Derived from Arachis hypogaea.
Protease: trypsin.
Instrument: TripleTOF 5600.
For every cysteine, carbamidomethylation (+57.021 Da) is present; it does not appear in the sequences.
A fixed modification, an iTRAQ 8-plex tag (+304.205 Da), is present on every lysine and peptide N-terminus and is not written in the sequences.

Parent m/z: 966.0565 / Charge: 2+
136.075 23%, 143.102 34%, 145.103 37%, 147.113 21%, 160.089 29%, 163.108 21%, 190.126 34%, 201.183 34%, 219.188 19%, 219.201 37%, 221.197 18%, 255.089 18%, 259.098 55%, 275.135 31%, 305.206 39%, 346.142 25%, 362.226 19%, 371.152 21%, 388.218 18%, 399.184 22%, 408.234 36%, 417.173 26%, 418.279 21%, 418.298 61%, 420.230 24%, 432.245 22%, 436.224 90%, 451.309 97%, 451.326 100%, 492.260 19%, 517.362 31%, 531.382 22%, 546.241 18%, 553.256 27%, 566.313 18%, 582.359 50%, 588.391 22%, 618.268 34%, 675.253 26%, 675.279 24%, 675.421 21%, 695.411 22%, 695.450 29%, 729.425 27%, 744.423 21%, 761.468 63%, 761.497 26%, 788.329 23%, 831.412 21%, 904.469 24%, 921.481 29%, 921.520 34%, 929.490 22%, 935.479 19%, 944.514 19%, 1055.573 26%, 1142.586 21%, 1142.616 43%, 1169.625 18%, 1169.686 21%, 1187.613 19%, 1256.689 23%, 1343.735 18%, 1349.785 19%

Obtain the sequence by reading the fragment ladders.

Precursor m/z 966.0565, charge 2+, neutral mass 1930.098 Da.

y ions read from the C-terminal end; the starting point is water plus a proton (19.018):
y1 451.326: +432.308 = K(+304.21)
y2 582.359: +131.033 = M
y3 729.425: +147.066 = F
y? 1169.686: +440.261 = residues left unassigned
y? 1343.735: +174.049 = a gap consistent with S + S
Spacing between the final y ion and MH+: 587.37 = residues left unassigned

b series from the N-terminal end, starting value H+ (1.007):
b1 418.298: +417.291 = L/I with the terminal +304.21
b2 517.362: +99.064 = V
b3 588.391: +71.029 = A
b4 675.421: +87.030 = S
b? 1349.785: +674.364 = residues left unassigned
From: last b ion; to: whole peptide (MH+ - H2O); difference: 563.31 = residues left unassigned

Joining the ladders at b 675.421 and y 1169.686: 87.01 = S

Reading, N- to C-terminus: LVASS{440.261}FMK (unresolved stretches are given as masses). Each L may be isoleucine.

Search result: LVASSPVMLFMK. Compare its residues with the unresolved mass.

Gap 440.261 -> PVML (440.246)
Its calculated mass is 1930.125 Da, and the precursor gives 1930.098.

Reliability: very high
Explained peaks: 451.326 = y1, 582.359 = y2, 729.425 = y3, 1169.686 = y7, 1256.689 = y8, 1343.735 = y9, 418.298 = b1, 517.362 = b2, 588.391 = b3, 675.421 = b4, 1349.785 = b10, 1055.573 = y6-NH3